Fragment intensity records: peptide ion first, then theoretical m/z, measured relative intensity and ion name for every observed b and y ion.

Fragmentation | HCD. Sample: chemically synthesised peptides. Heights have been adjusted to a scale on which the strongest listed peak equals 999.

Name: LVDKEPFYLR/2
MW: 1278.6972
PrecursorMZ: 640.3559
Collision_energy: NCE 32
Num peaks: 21
175.119 67 y1
213.160 107 b2
288.203 24 y2
328.187 58 b3
348.197 14 y5++
451.266 24 y3
456.282 36 b4
476.766 75 y7++
534.280 130 y8++
583.814 82 y9++
585.324 158 b5
598.335 28 y4
682.377 4 b6
695.388 999 y5
824.430 335 y6
829.445 6 b7
952.525 138 y7
992.509 6 b8
1067.552 409 y8
1105.593 4 b9
1166.620 25 y9

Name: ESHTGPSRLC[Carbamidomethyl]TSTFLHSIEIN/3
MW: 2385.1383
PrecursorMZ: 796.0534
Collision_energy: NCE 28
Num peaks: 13
133.061 909 y1
217.082 346 b2
246.145 472 y2
354.141 453 b3
455.188 372 b4
712.362 641 y6
767.882 999 y13++
781.357 343 b14++
837.899 324 b15++
906.428 319 b16++
949.944 196 b17++
1006.486 213 b18++
1071.008 248 b19++

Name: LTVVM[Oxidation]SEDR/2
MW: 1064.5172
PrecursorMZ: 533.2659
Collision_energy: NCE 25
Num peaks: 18
175.119 46 y1
215.139 454 b2
290.146 63 y2
314.207 118 b3
327.132 33 y5++
376.666 187 y6++
413.276 80 b4
419.188 31 y3
426.200 532 y7++
476.724 258 y8++
506.221 266 y4
560.311 38 b5
653.256 701 y5
752.324 999 y6
776.386 13 b7
851.393 952 y7
891.413 7 b8
952.440 265 y8

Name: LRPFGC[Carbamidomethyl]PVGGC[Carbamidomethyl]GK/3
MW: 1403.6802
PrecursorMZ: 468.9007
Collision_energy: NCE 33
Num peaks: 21
147.113 49 y1
204.134 125 y2
239.608 3 y5++
257.660 4 b4++
270.192 149 b2
286.171 73 b5++
337.668 268 y7++
364.165 109 y3
366.187 138 b6++
367.245 6 b3
414.713 37 b7++
417.683 10 y8++
421.186 90 y4
464.247 6 b8++
478.208 999 y5
514.314 80 b4
571.335 305 b5
577.276 275 y6
674.329 423 y7
731.366 417 b6
927.487 4 b8

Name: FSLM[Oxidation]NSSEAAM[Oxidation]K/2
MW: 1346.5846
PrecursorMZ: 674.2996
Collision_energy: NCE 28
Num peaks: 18
147.113 251 y1
235.108 368 b2
294.148 328 y2
348.192 139 b3
365.185 292 y3
436.222 277 y4
495.227 232 b4
500.707 402 y9++
557.249 929 y10++
565.265 180 y5
600.765 334 y11++
609.270 117 b5
652.297 625 y6
739.329 487 y7
853.372 999 y8
1000.407 599 y9
1113.491 204 y10
1200.524 131 y11

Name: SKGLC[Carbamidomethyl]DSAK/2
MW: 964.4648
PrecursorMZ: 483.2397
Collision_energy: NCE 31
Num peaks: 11
147.113 283 y1
216.134 150 b2
218.150 25 y2
305.182 117 y3
420.209 44 y4
439.724 162 y8++
580.240 151 y5
661.297 61 b6
693.324 84 y6
750.345 999 y7
878.440 14 y8